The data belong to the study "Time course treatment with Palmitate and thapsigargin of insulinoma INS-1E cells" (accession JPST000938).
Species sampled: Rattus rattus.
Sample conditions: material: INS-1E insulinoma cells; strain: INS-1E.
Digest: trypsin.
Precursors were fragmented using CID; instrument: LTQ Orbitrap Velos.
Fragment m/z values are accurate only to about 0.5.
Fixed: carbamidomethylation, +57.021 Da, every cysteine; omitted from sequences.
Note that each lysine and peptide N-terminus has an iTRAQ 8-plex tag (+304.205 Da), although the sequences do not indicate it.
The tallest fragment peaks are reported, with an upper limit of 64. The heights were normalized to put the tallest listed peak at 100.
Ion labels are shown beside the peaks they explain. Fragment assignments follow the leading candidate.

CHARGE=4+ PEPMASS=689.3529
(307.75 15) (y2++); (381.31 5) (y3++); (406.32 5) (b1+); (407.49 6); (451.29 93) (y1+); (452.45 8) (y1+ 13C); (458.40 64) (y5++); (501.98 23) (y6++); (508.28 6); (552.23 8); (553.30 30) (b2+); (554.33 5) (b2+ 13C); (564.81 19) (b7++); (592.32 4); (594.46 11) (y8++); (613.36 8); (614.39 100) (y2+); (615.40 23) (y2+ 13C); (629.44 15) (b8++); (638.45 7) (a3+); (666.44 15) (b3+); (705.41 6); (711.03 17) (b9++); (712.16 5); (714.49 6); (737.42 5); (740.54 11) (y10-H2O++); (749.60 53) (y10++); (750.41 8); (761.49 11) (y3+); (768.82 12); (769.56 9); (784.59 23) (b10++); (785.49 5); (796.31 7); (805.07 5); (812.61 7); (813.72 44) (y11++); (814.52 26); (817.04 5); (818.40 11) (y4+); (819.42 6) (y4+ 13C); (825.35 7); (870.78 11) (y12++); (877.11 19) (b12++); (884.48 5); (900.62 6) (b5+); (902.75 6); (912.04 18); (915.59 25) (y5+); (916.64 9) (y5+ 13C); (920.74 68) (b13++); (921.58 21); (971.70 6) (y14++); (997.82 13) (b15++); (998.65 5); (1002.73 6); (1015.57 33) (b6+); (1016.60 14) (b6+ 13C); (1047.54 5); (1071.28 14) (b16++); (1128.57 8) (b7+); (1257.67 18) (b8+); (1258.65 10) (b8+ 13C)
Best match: TFIFSDLEYM(+15.99)GQSPGFYK (almost certain, 99%)
Mods: oxidation on M10; Error: -1.7 ppm; Bonds covered: 16 of 17; From protein: Tryptophan--tRNA ligase, cytoplasmic (Wars1, Q6P7B0); Position in protein: 236-253; Neutral mass: 2753.382 Da